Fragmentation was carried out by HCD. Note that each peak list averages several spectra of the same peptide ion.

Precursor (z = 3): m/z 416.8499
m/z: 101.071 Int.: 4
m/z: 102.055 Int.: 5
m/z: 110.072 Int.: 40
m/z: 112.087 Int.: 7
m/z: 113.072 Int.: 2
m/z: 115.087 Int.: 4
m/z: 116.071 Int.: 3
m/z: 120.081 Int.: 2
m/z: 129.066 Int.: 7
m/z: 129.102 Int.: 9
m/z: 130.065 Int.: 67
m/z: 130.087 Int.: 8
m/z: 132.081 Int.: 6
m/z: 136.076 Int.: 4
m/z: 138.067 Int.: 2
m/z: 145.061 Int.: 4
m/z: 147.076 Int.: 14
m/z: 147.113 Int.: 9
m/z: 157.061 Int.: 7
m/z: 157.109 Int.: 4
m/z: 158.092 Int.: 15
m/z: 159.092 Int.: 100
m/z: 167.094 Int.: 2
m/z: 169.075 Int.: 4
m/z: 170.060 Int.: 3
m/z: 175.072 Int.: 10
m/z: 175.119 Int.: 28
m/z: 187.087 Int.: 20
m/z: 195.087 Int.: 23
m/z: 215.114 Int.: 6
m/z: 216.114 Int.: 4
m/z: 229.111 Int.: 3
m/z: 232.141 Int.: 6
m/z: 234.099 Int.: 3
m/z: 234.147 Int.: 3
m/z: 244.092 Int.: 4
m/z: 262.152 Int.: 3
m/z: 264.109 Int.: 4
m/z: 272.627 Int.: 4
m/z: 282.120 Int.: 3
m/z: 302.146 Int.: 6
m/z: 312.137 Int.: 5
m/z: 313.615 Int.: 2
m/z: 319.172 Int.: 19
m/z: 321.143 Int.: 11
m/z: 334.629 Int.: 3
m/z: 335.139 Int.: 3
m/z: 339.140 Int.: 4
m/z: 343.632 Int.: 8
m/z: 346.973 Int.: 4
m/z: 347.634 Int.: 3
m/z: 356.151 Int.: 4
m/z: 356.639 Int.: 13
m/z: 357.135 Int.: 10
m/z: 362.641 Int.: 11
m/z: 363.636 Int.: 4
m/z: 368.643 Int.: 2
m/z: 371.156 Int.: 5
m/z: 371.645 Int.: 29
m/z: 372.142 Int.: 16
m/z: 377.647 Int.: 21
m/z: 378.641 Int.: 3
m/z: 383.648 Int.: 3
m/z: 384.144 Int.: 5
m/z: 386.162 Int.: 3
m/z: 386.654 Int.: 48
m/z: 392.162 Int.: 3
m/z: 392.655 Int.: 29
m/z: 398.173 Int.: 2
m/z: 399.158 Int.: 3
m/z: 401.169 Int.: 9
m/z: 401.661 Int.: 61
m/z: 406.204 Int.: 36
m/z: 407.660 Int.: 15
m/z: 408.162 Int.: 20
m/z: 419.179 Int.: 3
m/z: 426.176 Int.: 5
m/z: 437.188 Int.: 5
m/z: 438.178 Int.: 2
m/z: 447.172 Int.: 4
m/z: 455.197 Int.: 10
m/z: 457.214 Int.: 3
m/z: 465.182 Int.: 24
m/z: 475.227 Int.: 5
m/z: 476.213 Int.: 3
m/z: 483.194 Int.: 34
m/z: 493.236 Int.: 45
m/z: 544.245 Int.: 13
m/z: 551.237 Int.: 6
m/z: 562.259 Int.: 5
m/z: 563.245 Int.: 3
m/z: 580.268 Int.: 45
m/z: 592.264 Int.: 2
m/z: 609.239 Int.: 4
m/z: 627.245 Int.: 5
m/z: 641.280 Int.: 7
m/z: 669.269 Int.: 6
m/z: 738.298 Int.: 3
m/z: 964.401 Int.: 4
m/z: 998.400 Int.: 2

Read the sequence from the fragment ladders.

Neutral precursor mass: 1247.528 Da, from m/z 416.8499 at charge 3+.

We read the y series from the C-terminus, starting from water plus a proton (19.018):
y1 175.119: +156.101 = R
y2 232.141: +57.022 = G
y3 319.172: +87.031 = S
y4 406.204: +87.032 = S
y5 493.236: +87.032 = S
y6 580.268: +87.032 = S
Intact peptide (MH+) less the final y ion: 668.27 = unidentified residues

b-ion ladder, read starting at the N-terminus, from a single proton (1.007):
b2 195.087: +194.080 = possibly G + H
b3 282.120: +87.033 = S
b4 339.140: +57.020 = G
b5 426.176: +87.036 = S
b6 483.194: +57.018 = G
b7 669.269: +186.075 = W

The steps fix <194.080>SGSGWSSSSGR, where a mass stands for residues that they leave open.

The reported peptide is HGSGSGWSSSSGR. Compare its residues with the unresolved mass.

- HG: calculated 194.080, observed 194.080
Its calculated mass is 1247.528 Da, and the precursor gives 1247.528.

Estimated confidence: high, 99%
What each peak is: imm H = 110.07 | imm R-17 = 112.09 | int. GS = 145.06 | int. SS-28 = 147.08 | int. SS-18 = 157.06 | y1-18 = 157.11 | y1-17 = 158.09 | imm W = 159.09 | a2 = 167.09 | int. SS = 175.07 | y1 = 175.12 | b2 = 195.09 | y2-17 = 215.11 | y2 = 232.14 | b3-18 = 264.11 | b3 = 282.12 | y3-17 = 302.15 | y3 = 319.17 | b7^2 = 335.14 | b4 = 339.14 | a5 = 398.17 | y4 = 406.20 | b5-18 = 408.16 | b5 = 426.18 | a6 = 455.20 | b6-18 = 465.18 | y5-18 = 475.23 | y5-17 = 476.21 | b6 = 483.19 | y5 = 493.24 | y6-18 = 562.26 | y6-17 = 563.25 | y6 = 580.27 | a7 = 641.28 | b7 = 669.27 | b8-18 = 738.30